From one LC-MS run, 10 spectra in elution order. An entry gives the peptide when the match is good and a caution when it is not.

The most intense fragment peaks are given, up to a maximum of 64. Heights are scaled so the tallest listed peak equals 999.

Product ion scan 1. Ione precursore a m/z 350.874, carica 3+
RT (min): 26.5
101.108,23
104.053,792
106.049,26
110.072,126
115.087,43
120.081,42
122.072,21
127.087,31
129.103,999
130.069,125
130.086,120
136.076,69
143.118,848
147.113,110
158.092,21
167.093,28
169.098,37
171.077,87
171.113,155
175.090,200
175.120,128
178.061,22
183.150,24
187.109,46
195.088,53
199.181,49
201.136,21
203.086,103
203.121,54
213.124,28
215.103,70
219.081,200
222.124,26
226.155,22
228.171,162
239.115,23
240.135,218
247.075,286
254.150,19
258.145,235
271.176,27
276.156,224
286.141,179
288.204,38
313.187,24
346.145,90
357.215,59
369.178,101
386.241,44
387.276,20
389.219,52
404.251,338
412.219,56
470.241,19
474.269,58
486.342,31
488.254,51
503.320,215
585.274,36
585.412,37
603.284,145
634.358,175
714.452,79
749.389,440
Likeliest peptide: AAGHEVVVLR 0.90
Formula: C46H79N15O13
Backbone bonds with an ion: 6 of 9
Protein: 4-phosphoerythronate dehydrogenase (pdxB, A0A0B7GX89)
Location: 43-52
Order taken from the database: A1-H4
Interpreted peaks:
101.108,23 ?
104.053,792 ?
106.049,26 ?
110.072,126 imm H
115.087,43 a2
120.081,42 ?
122.072,21 ?
127.087,31 ?
129.103,999 ?
130.069,125 ?
130.086,120 ?
136.076,69 ?
143.118,848 ?
147.113,110 ?
158.092,21 y1-17
167.093,28 ?
169.098,37 ?
171.077,87 ?
171.113,155 ?
175.090,200 ?
175.120,128 y1
178.061,22 ?
183.150,24 ?
187.109,46 ?
195.088,53 ?
199.181,49 ?
201.136,21 ?
203.086,103 ?
203.121,54 ?
213.124,28 ?
215.103,70 ?
219.081,200 ?
222.124,26 ?
226.155,22 ?
228.171,162 ?
239.115,23 ?
240.135,218 ?
247.075,286 ?
254.150,19 ?
258.145,235 ?
271.176,27 y2-17
276.156,224 ?
286.141,179 ?
288.204,38 y2
313.187,24 ?
346.145,90 ?
357.215,59 ?
369.178,101 ?
386.241,44 ?
387.276,20 y3
389.219,52 ?
404.251,338 ?
412.219,56 ?
470.241,19 ?
474.269,58 ?
486.342,31 y4
488.254,51 ?
503.320,215 ?
585.274,36 ?
585.412,37 y5
603.284,145 ?
634.358,175 ?
714.452,79 y6
749.389,440 ?
Probable second peptide in the scan: MAVDMVKEK (3+), giving y1 147.11, b2 203.09, y2 276.16, y3 404.25, y4 503.32, y5 634.36, y6 749.39

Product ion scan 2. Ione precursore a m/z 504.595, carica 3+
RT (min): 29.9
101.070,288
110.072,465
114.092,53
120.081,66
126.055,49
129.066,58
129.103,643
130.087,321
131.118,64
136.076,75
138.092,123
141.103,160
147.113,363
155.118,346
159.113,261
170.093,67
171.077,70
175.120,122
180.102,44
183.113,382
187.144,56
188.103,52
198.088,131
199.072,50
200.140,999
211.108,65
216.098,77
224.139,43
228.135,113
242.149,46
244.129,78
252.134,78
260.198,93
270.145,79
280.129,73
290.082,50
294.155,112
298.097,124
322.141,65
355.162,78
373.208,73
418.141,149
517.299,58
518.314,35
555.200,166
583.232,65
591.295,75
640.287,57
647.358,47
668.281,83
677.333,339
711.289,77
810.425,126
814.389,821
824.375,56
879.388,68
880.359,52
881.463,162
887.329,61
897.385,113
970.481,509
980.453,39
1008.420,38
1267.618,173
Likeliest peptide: NLQSVGVHC[Carbamidomethyl]EQIK 0.99
Formula: C63H106N20O21S
Backbone bonds with an ion: 7 of 12
Protein: Ribokinase (rbsK, A0A0B7GQJ8)
Location: 74-86
Order taken from the database: N1-L2, Q3-V5, G6-V7, E10-Q11
Interpreted peaks:
101.070,288 imm Q
110.072,465 imm H
114.092,53 ?
120.081,66 ?
126.055,49 ?
129.066,58 ?
129.103,643 y1-18
130.087,321 y1-17
131.118,64 ?
136.076,75 ?
138.092,123 ?
141.103,160 ?
147.113,363 y1
155.118,346 ?
159.113,261 ?
170.093,67 ?
171.077,70 ?
175.120,122 ?
180.102,44 ?
183.113,382 ?
187.144,56 ?
188.103,52 int. QS-28
198.088,131 int. QS-18
199.072,50 ?
200.140,999 a2
211.108,65 b2-17
216.098,77 int. QS
224.139,43 ?
228.135,113 b2
242.149,46 int. LQ
244.129,78 int. SVG
252.134,78 ?
260.198,93 y2
270.145,79 ?
280.129,73 ?
290.082,50 int. C[Carbamidomethyl]E
294.155,112 int. GVH
298.097,124 int. HC[Carbamidomethyl]
322.141,65 ?
355.162,78 ?
373.208,73 ?
418.141,149 int. C[Carbamidomethyl]EQ
517.299,58 y4
518.314,35 ?
555.200,166 int. HC[Carbamidomethyl]EQ
583.232,65 ?
591.295,75 ?
640.287,57 ?
647.358,47 ?
668.281,83 ?
677.333,339 y5
711.289,77 ?
810.425,126 ?
814.389,821 y6
824.375,56 ?
879.388,68 ?
880.359,52 ?
881.463,162 ?
887.329,61 ?
897.385,113 ?
970.481,509 y8
980.453,39 ?
1008.420,38 ?
1267.618,173 y11-17
Probable second peptide in the scan: KAYEVMIR (2+), giving y1 175.12, y4 518.31, y5 647.36, y6 810.43, y7 881.46

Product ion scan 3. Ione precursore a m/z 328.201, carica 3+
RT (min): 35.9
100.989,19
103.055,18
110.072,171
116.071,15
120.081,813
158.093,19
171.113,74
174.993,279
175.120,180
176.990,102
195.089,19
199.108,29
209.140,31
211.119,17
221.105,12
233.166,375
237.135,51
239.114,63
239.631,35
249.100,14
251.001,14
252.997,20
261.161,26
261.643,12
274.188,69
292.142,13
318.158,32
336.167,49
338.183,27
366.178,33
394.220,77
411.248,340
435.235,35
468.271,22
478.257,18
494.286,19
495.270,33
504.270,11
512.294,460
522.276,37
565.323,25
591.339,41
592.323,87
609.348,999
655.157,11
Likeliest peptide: IFIPTHVR 0.99
Formula: C47H75N13O10
Backbone bonds with an ion: 6 of 7
Order taken from the database: I1-F2
Interpreted peaks:
100.989,19 ?
103.055,18 ?
110.072,171 imm H
116.071,15 ?
120.081,813 imm F
158.093,19 y1-17
171.113,74 int. PT-28
174.993,279 ?
175.120,180 y1
176.990,102 ?
195.089,19 ?
199.108,29 int. PT
209.140,31 int. HV-28
211.119,17 int. TH-28
221.105,12 int. TH-18
233.166,375 a2
237.135,51 int. HV
239.114,63 int. TH
239.631,35 ?
249.100,14 ?
251.001,14 ?
252.997,20 ?
261.161,26 b2
261.643,12 ?
274.188,69 y2
292.142,13 ?
318.158,32 int. PTH-18
336.167,49 int. PTH
338.183,27 int. THV
366.178,33 ?
394.220,77 y3-17
411.248,340 y3
435.235,35 int. PTHV
468.271,22 ?
478.257,18 ?
494.286,19 y4-18
495.270,33 y4-17
504.270,11 ?
512.294,460 y4
522.276,37 ?
565.323,25 ?
591.339,41 y5-18
592.323,87 y5-17
609.348,999 y5
655.157,11 ?

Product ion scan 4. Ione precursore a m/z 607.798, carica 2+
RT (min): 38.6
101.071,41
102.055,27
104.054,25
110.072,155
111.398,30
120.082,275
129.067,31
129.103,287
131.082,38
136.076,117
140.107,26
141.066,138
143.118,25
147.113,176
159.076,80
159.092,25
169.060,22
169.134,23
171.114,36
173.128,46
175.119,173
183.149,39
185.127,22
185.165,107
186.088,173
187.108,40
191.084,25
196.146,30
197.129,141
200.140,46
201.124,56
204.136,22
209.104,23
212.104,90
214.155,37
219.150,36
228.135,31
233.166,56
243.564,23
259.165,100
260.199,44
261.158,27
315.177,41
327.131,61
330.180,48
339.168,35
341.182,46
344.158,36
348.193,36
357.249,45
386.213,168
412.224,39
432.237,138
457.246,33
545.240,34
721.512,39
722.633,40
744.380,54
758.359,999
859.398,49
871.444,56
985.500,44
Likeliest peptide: GTANIPNDAWR 0.90
Formula: C52H79N17O17
Backbone bonds with an ion: 6 of 10
Order taken from the database: G1-T2, P6-D8, A9-W10
Interpreted peaks:
101.071,41 ?
102.055,27 ?
104.054,25 ?
110.072,155 ?
111.398,30 ?
120.082,275 ?
129.067,31 ?
129.103,287 ?
131.082,38 a2
136.076,117 ?
140.107,26 ?
141.066,138 b2-18
143.118,25 ?
147.113,176 ?
159.076,80 b2
159.092,25 imm W
169.060,22 ?
169.134,23 ?
171.114,36 ?
173.128,46 ?
175.119,173 y1
183.149,39 ?
185.127,22 ?
185.165,107 ?
186.088,173 ?
187.108,40 ?
191.084,25 ?
196.146,30 ?
197.129,141 ?
200.140,46 ?
201.124,56 ?
204.136,22 ?
209.104,23 ?
212.104,90 b3-18
214.155,37 ?
219.150,36 ?
228.135,31 ?
233.166,56 ?
243.564,23 ?
259.165,100 ?
260.199,44 ?
261.158,27 ?
315.177,41 ?
327.131,61 b4-17
330.180,48 ?
339.168,35 ?
341.182,46 ?
344.158,36 b4
348.193,36 ?
357.249,45 ?
386.213,168 ?
412.224,39 ?
432.237,138 y3
457.246,33 b5
545.240,34 ?
721.512,39 ?
722.633,40 ?
744.380,54 ?
758.359,999 y6
859.398,49 ?
871.444,56 y7
985.500,44 y8

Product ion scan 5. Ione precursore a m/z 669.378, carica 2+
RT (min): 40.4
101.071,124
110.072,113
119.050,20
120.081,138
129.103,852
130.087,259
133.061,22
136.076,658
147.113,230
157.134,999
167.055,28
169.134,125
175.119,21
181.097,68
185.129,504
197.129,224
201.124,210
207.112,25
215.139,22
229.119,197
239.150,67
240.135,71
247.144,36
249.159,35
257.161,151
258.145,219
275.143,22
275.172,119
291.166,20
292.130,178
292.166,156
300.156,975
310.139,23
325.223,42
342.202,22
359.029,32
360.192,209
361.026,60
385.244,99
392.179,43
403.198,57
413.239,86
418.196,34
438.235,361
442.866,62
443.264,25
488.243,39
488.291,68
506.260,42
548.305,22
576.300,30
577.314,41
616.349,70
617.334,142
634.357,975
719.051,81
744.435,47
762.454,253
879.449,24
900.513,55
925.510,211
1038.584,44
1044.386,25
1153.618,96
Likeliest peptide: ALDLYKPVYQK 0.99
Formula: C64H100N14O17
Backbone bonds with an ion: 8 of 10
Protein: S-adenosylmethionine synthase (metK, A0A0B7GQP7)
Location: 351-361
Order taken from the database: A1-L2, P7-V8
Interpreted peaks:
101.071,124 imm Q
110.072,113 ?
119.050,20 ?
120.081,138 ?
129.103,852 y1-18
130.087,259 y1-17
133.061,22 ?
136.076,658 imm Y
147.113,230 y1
157.134,999 a2
167.055,28 ?
169.134,125 int. PV-28
175.119,21 ?
181.097,68 ?
185.129,504 b2
197.129,224 int. PV
201.124,210 int. LD-28
207.112,25 ?
215.139,22 ?
229.119,197 int. LD
239.150,67 ?
240.135,71 ?
247.144,36 ?
249.159,35 ?
257.161,151 y2-18
258.145,219 y2-17
275.143,22 ?
275.172,119 y2
291.166,20 ?
292.130,178 int. YQ
292.166,156 int. YK
300.156,975 b3
310.139,23 ?
325.223,42 int. KPV
342.202,22 int. LDL
359.029,32 ?
360.192,209 int. PVY
361.026,60 ?
385.244,99 a4
392.179,43 int. DLY
403.198,57 ?
413.239,86 b4
418.196,34 ?
438.235,361 y3
442.866,62 ?
443.264,25 ?
488.243,39 ?
488.291,68 ?
506.260,42 ?
548.305,22 a5
576.300,30 b5
577.314,41 y9^2
616.349,70 ?
617.334,142 y5-17
634.357,975 y5
719.051,81 ?
744.435,47 ?
762.454,253 y6
879.449,24 ?
900.513,55 b8
925.510,211 y7
1038.584,44 y8
1044.386,25 ?
1153.618,96 y9

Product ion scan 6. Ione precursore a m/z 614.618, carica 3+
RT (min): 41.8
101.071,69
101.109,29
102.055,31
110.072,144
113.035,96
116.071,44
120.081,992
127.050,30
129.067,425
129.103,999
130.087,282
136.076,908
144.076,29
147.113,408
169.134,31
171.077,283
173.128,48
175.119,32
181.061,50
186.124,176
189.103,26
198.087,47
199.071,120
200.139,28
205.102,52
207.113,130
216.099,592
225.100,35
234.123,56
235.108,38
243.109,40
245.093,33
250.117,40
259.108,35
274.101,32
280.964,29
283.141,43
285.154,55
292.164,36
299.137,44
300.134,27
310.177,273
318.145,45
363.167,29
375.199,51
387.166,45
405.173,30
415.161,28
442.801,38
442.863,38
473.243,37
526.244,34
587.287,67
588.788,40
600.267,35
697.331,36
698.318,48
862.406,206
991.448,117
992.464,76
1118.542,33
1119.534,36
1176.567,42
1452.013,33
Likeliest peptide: TNFSTDGKEFQNYYK 0.99
Formula: C83H116N20O28
Backbone bonds with an ion: 10 of 14
Order taken from the database: T1-N2, S4-D6, F10-Q11
Interpreted peaks:
101.071,69 imm Q
101.109,29 imm K
102.055,31 imm E
110.072,144 ?
113.035,96 ?
116.071,44 ?
120.081,992 imm F
127.050,30 ?
129.067,425 ?
129.103,999 y1-18
130.087,282 y1-17
136.076,908 imm Y
144.076,29 ?
147.113,408 y1
169.134,31 ?
171.077,283 ?
173.128,48 ?
175.119,32 ?
181.061,50 ?
186.124,176 int. GK
189.103,26 ?
198.087,47 b2-18
199.071,120 b2-17
200.139,28 ?
205.102,52 ?
207.113,130 int. FS-28
216.099,592 b2
225.100,35 ?
234.123,56 ?
235.108,38 int. FS
243.109,40 int. QN
245.093,33 ?
250.117,40 ?
259.108,35 ?
274.101,32 int. TDG
280.964,29 ?
283.141,43 ?
285.154,55 ?
292.164,36 y2-18
299.137,44 ?
300.134,27 ?
310.177,273 y2
318.145,45 ?
363.167,29 b3
375.199,51 ?
387.166,45 ?
405.173,30 ?
415.161,28 ?
442.801,38 ?
442.863,38 ?
473.243,37 y3
526.244,34 ?
587.287,67 y4
588.788,40 y9^2
600.267,35 ?
697.331,36 ?
698.318,48 y5-17
862.406,206 y6
991.448,117 y7
992.464,76 ?
1118.542,33 ?
1119.534,36 y8
1176.567,42 y9
1452.013,33 ?

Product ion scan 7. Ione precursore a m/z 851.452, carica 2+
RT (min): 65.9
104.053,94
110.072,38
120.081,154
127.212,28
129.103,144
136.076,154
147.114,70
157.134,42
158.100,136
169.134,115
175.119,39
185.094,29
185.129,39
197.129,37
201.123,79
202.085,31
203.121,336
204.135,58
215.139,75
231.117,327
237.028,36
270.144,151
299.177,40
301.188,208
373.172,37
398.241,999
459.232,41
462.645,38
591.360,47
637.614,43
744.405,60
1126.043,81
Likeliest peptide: MVLESGIDIFAQPPGK 0.90
Formula: C77H124N18O23S
Backbone bonds with an ion: 6 of 15
Protein: Chromosome partition protein Smc (smc, A0A0B7GWL8)
Location: 812-827
Order taken from the database: M1-V2, L3-I9, F10-Q12
Interpreted peaks:
104.053,94 imm M
110.072,38 ?
120.081,154 imm F
127.212,28 ?
129.103,144 y1-18
136.076,154 ?
147.114,70 y1
157.134,42 ?
158.100,136 ?
169.134,115 ?
175.119,39 ?
185.094,29 ?
185.129,39 ?
197.129,37 ?
201.123,79 ?
202.085,31 ?
203.121,336 a2
204.135,58 y2
215.139,75 ?
231.117,327 b2
237.028,36 ?
270.144,151 ?
299.177,40 ?
301.188,208 y3
373.172,37 int. SGID
398.241,999 y4
459.232,41 ?
462.645,38 ?
591.360,47 ?
637.614,43 ?
744.405,60 y7
1126.043,81 ?

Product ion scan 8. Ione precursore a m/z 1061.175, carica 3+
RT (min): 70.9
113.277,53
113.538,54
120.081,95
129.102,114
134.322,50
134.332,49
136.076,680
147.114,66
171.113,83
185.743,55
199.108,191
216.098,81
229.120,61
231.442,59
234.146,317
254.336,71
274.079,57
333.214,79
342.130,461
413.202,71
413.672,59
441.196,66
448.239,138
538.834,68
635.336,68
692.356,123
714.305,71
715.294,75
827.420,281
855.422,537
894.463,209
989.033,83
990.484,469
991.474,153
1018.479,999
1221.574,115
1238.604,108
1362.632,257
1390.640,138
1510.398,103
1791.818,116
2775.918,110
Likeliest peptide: RMYLAGYYPTSSPEDVLENTGFELDVSK 0.90
Formula: C142H213N33O48S
Backbone bonds with an ion: 11 of 27
Protein: CoA-transferase subunit beta (gctB, A0A0B7GUQ3)
Location: 206-233
Order taken from the database: R1-A5, P9-S12, P13-L17, E18-T20, G21-L24
Interpreted peaks:
113.277,53 ?
113.538,54 ?
120.081,95 imm F
129.102,114 y1-18
134.322,50 ?
134.332,49 ?
136.076,680 imm Y
147.114,66 y1
171.113,83 int. PT-28
185.743,55 ?
199.108,191 int. PT
216.098,81 int. NT
229.120,61 int. LD
231.442,59 ?
234.146,317 y2
254.336,71 ?
274.079,57 ?
333.214,79 y3
342.130,461 int. PED
413.202,71 ?
413.672,59 ?
441.196,66 ?
448.239,138 y4
538.834,68 ?
635.336,68 b5
692.356,123 b6
714.305,71 ?
715.294,75 ?
827.420,281 ?
855.422,537 b7
894.463,209 y8
989.033,83 ?
990.484,469 a8
991.474,153 ?
1018.479,999 b8
1221.574,115 y11-17
1238.604,108 y11
1362.632,257 ?
1390.640,138 b12
1510.398,103 ?
1791.818,116 ?
2775.918,110 ?

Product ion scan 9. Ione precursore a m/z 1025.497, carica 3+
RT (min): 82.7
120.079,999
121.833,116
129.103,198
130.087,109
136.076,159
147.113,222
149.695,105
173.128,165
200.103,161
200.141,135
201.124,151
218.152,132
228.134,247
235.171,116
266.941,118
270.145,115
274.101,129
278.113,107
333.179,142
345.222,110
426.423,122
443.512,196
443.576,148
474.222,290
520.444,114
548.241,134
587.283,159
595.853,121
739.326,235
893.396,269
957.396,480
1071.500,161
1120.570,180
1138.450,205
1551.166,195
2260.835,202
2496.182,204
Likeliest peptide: ISSADPSNSSSAFAQLTNILLAM[Oxidation]GGYEDAK 0.60
Interpreted peaks:
120.079,999 imm F
121.833,116 ?
129.103,198 y1-18
130.087,109 y1-17
136.076,159 imm Y
147.113,222 y1
149.695,105 ?
173.128,165 a2
200.103,161 int. AQ
200.141,135 y2-18
201.124,151 b2
218.152,132 y2
228.134,247 int. NI
235.171,116 ?
266.941,118 ?
270.145,115 b3-18
274.101,129 ?
278.113,107 int. GGY
333.179,142 y3
345.222,110 ?
426.423,122 ?
443.512,196 ?
443.576,148 ?
474.222,290 b5
520.444,114 ?
548.241,134 ?
587.283,159 ?
595.853,121 ?
739.326,235 y7
893.396,269 ?
957.396,480 y9
1071.500,161 ?
1120.570,180 ?
1138.450,205 ?
1551.166,195 ?
2260.835,202 ?
2496.182,204 ?

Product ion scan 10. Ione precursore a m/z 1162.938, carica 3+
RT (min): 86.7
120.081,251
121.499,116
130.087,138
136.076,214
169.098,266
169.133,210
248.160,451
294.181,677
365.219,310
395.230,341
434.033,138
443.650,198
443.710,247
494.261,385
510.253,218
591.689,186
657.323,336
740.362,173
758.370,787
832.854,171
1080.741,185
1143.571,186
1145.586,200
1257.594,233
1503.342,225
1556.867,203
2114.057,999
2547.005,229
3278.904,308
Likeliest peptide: FLSQGFAEVILPAPPVAEYTVNGNTITFDFTK 0.90
Formula: C164H244N36O48
Backbone bonds with an ion: 8 of 31
Protein: Lipoprotein (TPHV1_20210, A0A0B7GT70)
Location: 95-126
Order taken from the database: F1-A13, P14-V21, G23-I26, T31-K32
Interpreted peaks:
120.081,251 imm F
121.499,116 ?
130.087,138 y1-17
136.076,214 imm Y
169.098,266 int. PA
169.133,210 ?
248.160,451 y2
294.181,677 int. PPV
365.219,310 int. APPV
395.230,341 y3
434.033,138 ?
443.650,198 ?
443.710,247 ?
494.261,385 int. PPVAE
510.253,218 y4
591.689,186 ?
657.323,336 y5
740.362,173 y6-18
758.370,787 y6
832.854,171 ?
1080.741,185 ?
1143.571,186 y10
1145.586,200 ?
1257.594,233 y11
1503.342,225 ?
1556.867,203 ?
2114.057,999 y19
2547.005,229 ?
3278.904,308 ?

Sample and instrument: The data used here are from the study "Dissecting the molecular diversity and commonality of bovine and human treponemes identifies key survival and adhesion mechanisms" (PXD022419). Experimental condition: material: cell pellet. Protease: trypsin. Acquired on Q Exactive.